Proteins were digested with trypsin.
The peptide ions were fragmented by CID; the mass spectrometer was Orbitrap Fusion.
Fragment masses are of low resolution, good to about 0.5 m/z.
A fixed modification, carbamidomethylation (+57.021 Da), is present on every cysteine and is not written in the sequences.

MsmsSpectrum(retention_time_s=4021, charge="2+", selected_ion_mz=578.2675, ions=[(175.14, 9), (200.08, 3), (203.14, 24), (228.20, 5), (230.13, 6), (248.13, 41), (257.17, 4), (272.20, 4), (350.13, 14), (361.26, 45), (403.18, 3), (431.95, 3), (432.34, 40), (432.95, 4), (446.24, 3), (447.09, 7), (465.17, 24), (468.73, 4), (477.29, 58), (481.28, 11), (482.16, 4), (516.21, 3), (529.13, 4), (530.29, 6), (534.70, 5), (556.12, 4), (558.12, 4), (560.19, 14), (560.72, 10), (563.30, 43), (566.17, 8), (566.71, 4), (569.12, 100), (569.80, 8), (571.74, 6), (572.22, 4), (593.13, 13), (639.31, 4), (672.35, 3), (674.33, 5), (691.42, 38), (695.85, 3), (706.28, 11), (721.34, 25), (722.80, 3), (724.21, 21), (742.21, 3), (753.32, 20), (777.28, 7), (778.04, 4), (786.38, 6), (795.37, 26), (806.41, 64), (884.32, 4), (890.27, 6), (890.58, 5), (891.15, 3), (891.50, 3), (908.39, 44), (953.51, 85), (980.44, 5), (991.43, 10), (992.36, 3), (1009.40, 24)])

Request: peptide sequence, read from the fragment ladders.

Neutral mass 1154.520 Da (precursor m/z 578.2675, 2+).

y ladder from the C-terminus, baseline water + proton = 19.018:
y2 248.13: +229.11 = possibly D + N, or K/Q + T
y3 361.26: +113.13 = L/I
y4 432.34: +71.08 = A
y5 563.30: +130.96 = M
y6 691.42: +128.12 = K/Q
y7 806.41: +114.99 = D
y8 953.51: +147.10 = F
Remaining mass between the last y ion and MH+: 202.02 = possibly A + M, or D + S, or T + T

b fragments, read from the N-terminus, starting with one proton (1.007):
b2 203.14: +202.13 = possibly A + M, or D + S, or T + T
b3 350.13: +146.99 = F
b4 465.17: +115.04 = D
b5 593.13: +127.96 = K/Q
b6 724.21: +131.08 = M
b7 795.37: +71.16 = A
b8 908.39: +113.02 = L/I
b9 1009.40: +101.01 = T
What is left from the last b ion to MH+ less water: 128.12 = K/Q

These steps get as far as <gap 202.13>FD(K/Q)MALT(K/Q), leaving the gaps open. Any L could be I.

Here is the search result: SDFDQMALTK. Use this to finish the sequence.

SD weighs 202.059, for the gap of 202.13.
The whole peptide comes to 1154.528 Da, against 1154.520 measured.

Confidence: very strong
Labelled peaks: 175.14: a2, 203.14: b2, 230.13: y2-H2O, 248.13: y2, 350.13: b3, 361.26: y3, 432.34: y4, 447.09: b4-H2O, 465.17: b4, 477.29: y8(2+), 563.30: y5, 569.12: p-H2O(2+), 593.13: b5, 674.33: y6-NH3, 691.42: y6, 706.28: b6-H2O, 724.21: b6, 777.28: b7-H2O, 795.37: b7, 806.41: y7, 908.39: b8, 953.51: y8, 991.43: b9-H2O, 1009.40: b9